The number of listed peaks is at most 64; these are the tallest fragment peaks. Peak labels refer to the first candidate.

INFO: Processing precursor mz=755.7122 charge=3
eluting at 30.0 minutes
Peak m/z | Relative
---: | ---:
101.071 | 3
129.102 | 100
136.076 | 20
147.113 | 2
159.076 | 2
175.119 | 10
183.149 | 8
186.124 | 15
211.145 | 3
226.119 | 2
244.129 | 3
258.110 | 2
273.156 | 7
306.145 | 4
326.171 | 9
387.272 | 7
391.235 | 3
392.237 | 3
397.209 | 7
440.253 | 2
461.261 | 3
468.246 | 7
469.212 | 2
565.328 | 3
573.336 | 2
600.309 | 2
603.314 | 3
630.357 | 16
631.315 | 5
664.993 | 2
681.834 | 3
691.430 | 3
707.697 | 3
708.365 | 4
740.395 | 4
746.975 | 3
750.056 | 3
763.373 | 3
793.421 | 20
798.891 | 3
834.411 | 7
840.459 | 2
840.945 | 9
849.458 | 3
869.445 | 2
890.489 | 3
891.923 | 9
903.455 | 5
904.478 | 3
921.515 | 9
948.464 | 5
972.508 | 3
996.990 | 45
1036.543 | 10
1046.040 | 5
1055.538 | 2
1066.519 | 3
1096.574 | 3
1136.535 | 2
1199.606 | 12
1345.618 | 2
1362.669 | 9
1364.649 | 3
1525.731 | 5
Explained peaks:
- 175.119: y(1)
- 387.272: y(3)
- 573.336: y(5)
- 630.357: y(6)
- 793.421: y(7)
- 921.515: y(8)
- 461.261: y(8) 2+
- 1036.543: y(9)
- 1199.606: y(10)
- 600.309: y(10) 2+
- 1362.669: y(11)
- 681.834: y(11) 2+
- 1525.731: y(12)
- 763.373: y(12) 2+
- 798.891: y(13) 2+
- 834.411: y(14) 2+
- 891.923: y(15) 2+
- 948.464: y(16) 2+
- 996.990: y(17) 2+
- 664.993: y(17) 3+
- 707.697: y(18) 3+
- 273.156: b(3)
- 740.395: b(8)
- 903.455: b(9)
- 1066.519: b(10)
- 183.149: int(PI-CO)
- 186.124: int(GK)
- 211.145: int(PI)
- 244.129: int(DK)
- 258.110: int(DAA)
- 306.145: int(AAY)
- 326.171: int(PID)
- 397.209: int(PIDA)
- 468.246: int(PIDAA)
- 469.212: int(AAYY)
- 136.076: Y immonium
Assignment: SGKPIDAAYYYDKYGADIVR - high
Modified residues: none | Molecular formula: C104H153N25O32 | Matched intensity: 61% | Bonds covered: 16 of 19 | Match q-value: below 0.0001 | Order not fixed by the main ion series: S1-G2, A16-D17, I18-V19

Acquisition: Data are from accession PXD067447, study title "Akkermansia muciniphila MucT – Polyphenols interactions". Source species: Akkermansia muciniphila ATCC BAA-835. Sample details: strain: MucT (ATCC BAA-835); material: cells; medium: basal medium; treatment: vehicle control; time: 21 h. Proteolytic enzyme: trypsin. MS/MS on Orbitrap Exploris 480, fragmentation by HCD.